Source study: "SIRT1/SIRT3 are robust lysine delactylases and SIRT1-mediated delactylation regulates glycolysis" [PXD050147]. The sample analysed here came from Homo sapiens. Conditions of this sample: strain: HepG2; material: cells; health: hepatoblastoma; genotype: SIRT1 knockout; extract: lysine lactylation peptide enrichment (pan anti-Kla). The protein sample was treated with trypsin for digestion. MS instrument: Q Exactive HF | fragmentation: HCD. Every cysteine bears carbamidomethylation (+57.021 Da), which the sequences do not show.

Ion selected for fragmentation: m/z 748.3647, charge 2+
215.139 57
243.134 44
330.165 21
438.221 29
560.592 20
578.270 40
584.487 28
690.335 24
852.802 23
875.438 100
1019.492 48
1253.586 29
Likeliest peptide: IESFGSPK(lac)GSVCR (40%)
Measured neutral mass: 1494.715 Da
Labelled peaks: {"y5+": 578.270, "y7+": 875.438, "y7++": 438.221, "y9+": 1019.492, "y11+": 1253.586, "b2+": 243.134, "b3+": 330.165, "a2+": 215.139}